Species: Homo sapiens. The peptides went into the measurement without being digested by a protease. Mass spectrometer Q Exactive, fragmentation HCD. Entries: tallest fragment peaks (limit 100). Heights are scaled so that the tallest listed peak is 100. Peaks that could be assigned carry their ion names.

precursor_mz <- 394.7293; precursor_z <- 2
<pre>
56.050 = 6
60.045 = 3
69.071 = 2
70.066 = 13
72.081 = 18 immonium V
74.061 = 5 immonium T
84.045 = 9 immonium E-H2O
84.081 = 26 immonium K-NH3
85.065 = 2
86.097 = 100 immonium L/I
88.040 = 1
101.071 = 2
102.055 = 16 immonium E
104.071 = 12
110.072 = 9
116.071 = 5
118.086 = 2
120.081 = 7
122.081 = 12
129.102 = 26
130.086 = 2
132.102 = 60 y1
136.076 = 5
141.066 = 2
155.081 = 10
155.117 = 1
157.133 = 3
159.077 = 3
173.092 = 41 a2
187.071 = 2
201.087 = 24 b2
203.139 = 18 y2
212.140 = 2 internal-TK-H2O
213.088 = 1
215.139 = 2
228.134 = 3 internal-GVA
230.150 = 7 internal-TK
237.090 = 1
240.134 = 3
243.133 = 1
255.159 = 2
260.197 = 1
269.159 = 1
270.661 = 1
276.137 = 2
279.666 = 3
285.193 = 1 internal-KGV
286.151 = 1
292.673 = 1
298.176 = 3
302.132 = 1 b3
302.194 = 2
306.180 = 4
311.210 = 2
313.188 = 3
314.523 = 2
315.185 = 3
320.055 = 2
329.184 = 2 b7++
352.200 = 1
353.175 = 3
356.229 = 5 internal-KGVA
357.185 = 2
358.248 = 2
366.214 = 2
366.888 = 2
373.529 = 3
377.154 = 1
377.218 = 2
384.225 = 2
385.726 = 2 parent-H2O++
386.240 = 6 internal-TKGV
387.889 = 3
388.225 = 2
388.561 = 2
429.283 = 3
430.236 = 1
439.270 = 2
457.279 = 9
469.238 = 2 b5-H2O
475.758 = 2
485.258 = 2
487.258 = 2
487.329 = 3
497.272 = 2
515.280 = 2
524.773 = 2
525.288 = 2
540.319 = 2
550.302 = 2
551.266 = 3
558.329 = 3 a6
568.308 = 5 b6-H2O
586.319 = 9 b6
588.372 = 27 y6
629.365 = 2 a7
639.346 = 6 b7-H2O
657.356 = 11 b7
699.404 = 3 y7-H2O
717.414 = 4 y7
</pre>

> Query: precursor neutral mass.
787.444 Da. Working: subtract the proton mass 1.00728 from the m/z, then multiply by 2.

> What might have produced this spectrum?
AETKGVAL
Estimated confidence: confident, 99%

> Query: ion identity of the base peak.
The peak at m/z 86.097 is immonium L/I: the immonium ion of leucine or isoleucine.

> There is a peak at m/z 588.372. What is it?
The ion observed at m/z 588.372 is y6. It represents the last 6 residues (TKGVAL), charge 1+.

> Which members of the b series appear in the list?
b2, b3, b6 and b7.

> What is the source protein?
Argininosuccinate lyase (ASL, P04424), residues 398 to 405.